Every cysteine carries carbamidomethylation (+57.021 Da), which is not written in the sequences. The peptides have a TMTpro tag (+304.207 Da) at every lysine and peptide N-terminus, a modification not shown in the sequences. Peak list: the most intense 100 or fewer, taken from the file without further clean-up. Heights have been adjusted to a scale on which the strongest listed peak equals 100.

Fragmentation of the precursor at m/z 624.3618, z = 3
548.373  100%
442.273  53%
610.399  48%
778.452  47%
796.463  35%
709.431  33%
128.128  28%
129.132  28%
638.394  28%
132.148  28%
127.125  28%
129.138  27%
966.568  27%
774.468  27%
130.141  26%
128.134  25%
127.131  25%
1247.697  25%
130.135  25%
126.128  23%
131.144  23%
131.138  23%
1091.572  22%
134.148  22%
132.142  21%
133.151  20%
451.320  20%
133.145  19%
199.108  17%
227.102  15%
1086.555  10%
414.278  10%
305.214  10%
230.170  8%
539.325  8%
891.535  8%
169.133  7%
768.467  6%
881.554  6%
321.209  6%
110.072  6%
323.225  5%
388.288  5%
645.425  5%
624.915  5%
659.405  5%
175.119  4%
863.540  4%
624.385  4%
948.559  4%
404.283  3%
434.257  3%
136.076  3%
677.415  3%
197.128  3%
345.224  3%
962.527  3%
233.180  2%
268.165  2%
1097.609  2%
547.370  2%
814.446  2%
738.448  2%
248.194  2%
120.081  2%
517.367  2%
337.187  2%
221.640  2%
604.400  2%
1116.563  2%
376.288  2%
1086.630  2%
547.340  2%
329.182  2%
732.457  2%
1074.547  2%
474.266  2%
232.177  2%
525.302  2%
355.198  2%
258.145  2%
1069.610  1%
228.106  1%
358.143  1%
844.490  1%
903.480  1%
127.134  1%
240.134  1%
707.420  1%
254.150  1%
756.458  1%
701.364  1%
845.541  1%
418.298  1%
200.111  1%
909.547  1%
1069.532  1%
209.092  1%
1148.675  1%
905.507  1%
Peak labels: 548.373 (y2), 442.273 (b1), 610.399 (a3), 778.452 (b5-H2O), 796.463 (b5), 709.431 (b4), 128.128 (tag reporter), 129.132 (tag reporter), 638.394 (b3), 132.148 (tag reporter), 127.125 (tag reporter), 129.138 (tag reporter), 966.568 (b7), 774.468 (y4), 130.141 (tag reporter), 128.134 (tag reporter), 127.131 (tag reporter), 130.135 (tag reporter), 126.128 (tag reporter), 131.144 (tag reporter), 131.138 (tag reporter), 134.148 (tag reporter), 132.142 (tag reporter), 133.151 (tag reporter), 451.320 (y1), 133.145 (tag reporter), 199.108 (int(PE-CO)), 227.102 (int(PE)), 414.278 (a1), 305.214 (whole tag), 539.325 (b2), 891.535 (b6-H2O), 169.133 (int(PV-CO)), 768.467 (a5), 881.554 (a6), 110.072 (imm(H)), 659.405 (y3-H2O), 948.559 (b7-H2O), 677.415 (y3), 197.128 (int(PV)), 962.527 (y6), 268.165 (int(PVA)), 1097.609 (b8), 221.640 (b1^2), 329.182 (int(ASIG)), 525.302 (int(PVASIG)), 355.198 (int(PVAS)), 258.145 (int(VAS)), 1069.610 (a8), 228.106 (int(PE) isotope), 358.143 (int(MPE)), 127.134 (tag reporter), 240.134 (int(VAS-H2O)), 756.458 (y4-H2O), 200.111 (int(PE-CO) isotope), 909.547 (b6), 209.092 (int(PE-H2O)), 905.507 (y5)
Best match: HPVASIGMPEPK
Est. probability: 0.99
Not ruled out: none close
Modifications: only the fixed ones
Formula: C72[13C]14H141N17[15N]4O22S
Species: Python bivittatus
Order not shown by the fragments: none

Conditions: This sample is of Python bivittatus origin. Recorded for this sample: material: heart ventricle tissue; mixed: pooled feeding timepoints (TMT multiplex). Peptides were produced with trypsin as the protease. Instrument | Q Exactive HF-X. Peaks come from MaxQuant's processed lists, in which most multiply charged fragments are given as 1+.